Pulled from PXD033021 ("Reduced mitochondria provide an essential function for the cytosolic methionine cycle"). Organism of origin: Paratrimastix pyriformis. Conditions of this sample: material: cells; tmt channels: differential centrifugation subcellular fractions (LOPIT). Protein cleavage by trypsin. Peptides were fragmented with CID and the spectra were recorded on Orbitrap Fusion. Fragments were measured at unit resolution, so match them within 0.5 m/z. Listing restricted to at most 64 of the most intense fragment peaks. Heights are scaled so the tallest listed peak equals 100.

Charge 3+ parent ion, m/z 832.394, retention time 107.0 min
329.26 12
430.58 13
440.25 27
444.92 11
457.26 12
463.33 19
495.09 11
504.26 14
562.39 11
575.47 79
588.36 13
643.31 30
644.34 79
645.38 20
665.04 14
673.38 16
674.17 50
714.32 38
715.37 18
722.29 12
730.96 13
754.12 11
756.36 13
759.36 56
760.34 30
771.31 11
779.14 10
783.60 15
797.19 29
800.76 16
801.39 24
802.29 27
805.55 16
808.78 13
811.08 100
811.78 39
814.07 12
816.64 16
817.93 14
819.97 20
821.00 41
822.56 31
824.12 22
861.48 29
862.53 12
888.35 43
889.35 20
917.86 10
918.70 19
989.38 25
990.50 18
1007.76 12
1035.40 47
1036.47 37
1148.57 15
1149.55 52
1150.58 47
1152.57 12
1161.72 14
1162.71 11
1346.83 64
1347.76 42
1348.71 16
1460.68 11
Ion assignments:
440.25 y4
644.34 y6 +GF
759.36 y7 +N(deam)
888.35 y8 +E
444.92 y8^2+
1035.40 y9 +F
1148.57 y10 +L
1346.83 y12 +PT
754.12 y13^2+ +C(cam)
817.93 y14^2+ +Q
329.26 b1 +(tmt)-V
457.26 b3 +GA
643.31 b5 +GE
714.32 b6 +A
861.48 b7 +M(ox)
989.38 b8 +Q
1149.55 b9 +C(cam)
1460.68 b12 +PTL
730.96 b12^2+
674.17 y12^2+ or b11^2+
645.38 y6 iso1
715.37 b6 iso1
760.34 y7 iso1
862.53 b7 iso1
889.35 y8 iso1
990.50 b8 iso1
1036.47 y9 iso1
1150.58 b9 iso1
1347.76 y12 iso1
Top candidate: (tmt)-VGAGEAM(ox)QC(cam)PTLFEN(deam)GFGAHR - 0.90
Chemical formula: C104[13C]4H164N29[15N]O34S2 | Calculated monoisotopic mass: 2494.1572 Da | Bond coverage: 13 of 20 | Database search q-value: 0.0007 | From protein: Trehalase (PAPYR_6111, A0ABQ8UFV5) | Organism: Paratrimastix pyriformis | Precursor neutral mass: 2494.160 Da